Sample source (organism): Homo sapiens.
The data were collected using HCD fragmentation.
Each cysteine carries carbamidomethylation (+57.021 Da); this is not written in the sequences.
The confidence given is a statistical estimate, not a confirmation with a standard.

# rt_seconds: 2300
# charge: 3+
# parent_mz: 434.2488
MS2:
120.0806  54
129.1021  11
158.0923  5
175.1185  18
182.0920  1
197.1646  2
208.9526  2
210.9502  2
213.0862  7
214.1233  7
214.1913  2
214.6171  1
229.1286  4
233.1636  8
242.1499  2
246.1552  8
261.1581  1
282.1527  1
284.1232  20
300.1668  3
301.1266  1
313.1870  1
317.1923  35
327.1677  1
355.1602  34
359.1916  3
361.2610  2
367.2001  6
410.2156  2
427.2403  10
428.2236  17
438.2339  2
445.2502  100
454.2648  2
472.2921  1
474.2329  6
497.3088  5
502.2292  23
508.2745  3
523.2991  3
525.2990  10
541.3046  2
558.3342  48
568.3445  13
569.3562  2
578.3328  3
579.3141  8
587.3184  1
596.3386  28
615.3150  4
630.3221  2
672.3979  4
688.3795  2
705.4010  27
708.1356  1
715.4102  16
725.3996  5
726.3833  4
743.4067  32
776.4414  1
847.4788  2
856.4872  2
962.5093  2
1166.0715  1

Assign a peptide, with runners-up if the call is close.
KIPDAAFIQAAR (prob. 99%)

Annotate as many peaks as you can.
120.0806 -> F immonium, 158.0923 -> y(1)-NH3, 175.1185 -> y(1), 213.0862 -> internal PD, 214.1913 -> a(2), 214.6171 -> y(4)-NH3^2+, 229.1286 -> y(2)-NH3, 233.1636 -> internal FI-CO, 242.1499 -> internal IQ, 246.1552 -> y(2), 261.1581 -> internal FI, 284.1232 -> internal PDA, 300.1668 -> y(3)-NH3, 313.1870 -> internal IQA, 317.1923 -> y(3), 355.1602 -> internal PDAA, 427.2403 -> y(4)-H2O, 428.2236 -> y(4)-NH3, 445.2502 -> y(4), 454.2648 -> b(4), 497.3088 -> a(5), 502.2292 -> internal PDAAF, 508.2745 -> b(5)-NH3, 525.2990 -> b(5), 541.3046 -> y(5)-NH3, 558.3342 -> y(5), 568.3445 -> a(6), 578.3328 -> b(6)-H2O, 579.3141 -> b(6)-NH3, 596.3386 -> b(6), 615.3150 -> internal PDAAFI, 688.3795 -> y(6)-NH3, 705.4010 -> y(6), 715.4102 -> a(7), 725.3996 -> b(7)-H2O, 726.3833 -> b(7)-NH3, 743.4067 -> b(7), 776.4414 -> y(7), 847.4788 -> y(8), 856.4872 -> b(8), 962.5093 -> y(9)

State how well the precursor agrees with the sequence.
Taking 434.2506 as the calculated m/z, the error equals -4.1 ppm.